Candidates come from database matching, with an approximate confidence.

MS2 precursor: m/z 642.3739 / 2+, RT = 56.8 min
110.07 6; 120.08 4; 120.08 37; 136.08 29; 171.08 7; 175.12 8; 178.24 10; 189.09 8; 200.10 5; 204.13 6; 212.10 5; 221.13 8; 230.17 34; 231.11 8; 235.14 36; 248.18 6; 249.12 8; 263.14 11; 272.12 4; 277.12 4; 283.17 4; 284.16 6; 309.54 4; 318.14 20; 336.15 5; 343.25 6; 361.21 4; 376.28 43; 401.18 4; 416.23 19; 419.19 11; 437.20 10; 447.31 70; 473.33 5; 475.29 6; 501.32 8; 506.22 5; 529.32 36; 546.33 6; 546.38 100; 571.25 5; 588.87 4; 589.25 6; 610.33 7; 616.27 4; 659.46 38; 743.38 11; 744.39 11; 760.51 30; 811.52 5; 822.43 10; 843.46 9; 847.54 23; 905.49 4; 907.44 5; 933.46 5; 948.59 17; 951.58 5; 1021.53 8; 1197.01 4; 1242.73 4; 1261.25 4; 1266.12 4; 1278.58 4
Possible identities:
1. STFTSTIVAK[TMT6plex] (99%)
Chemical formula: C55[13C]4H99N12[15N]O18; Monoisotopic mass: 1282.7336 Da; Precursor mass error: -0.2 ppm; Explained intensity: 57%; Bonds covered: 8 of 9; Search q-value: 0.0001; From protein: Major facilitator superfamily (MFS) profile domain-containing protein (SLC22A12, A0ABI7ZDX3); Position in protein: 125-134; Stretches of unproven order: S1-T2
Annotation:
* 376.28 = y1
* 447.31 = y2
* 546.38 = y3
* 659.46 = y4
* 760.51 = y5
* 847.54 = y6
* 948.59 = y7
* 189.09 = b2
* 336.15 = b3
* 437.20 = b4
* 171.08 = b2-H2O
* 318.14 = b3-H2O
* 419.19 = b4-H2O
* 506.22 = b5-H2O
* 221.13 = internal-TF-CO
* 231.11 = internal-TF-H2O
* 249.12 = internal-TF
* 120.08 = F immonium
* 230.17 = intact tag

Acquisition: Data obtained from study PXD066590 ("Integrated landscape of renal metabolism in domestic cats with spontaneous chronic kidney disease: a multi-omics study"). Source organism: Felis catus. Experimental condition: material: kidney cortex. The digesting enzyme was trypsin. The data come from Orbitrap Fusion Lumos.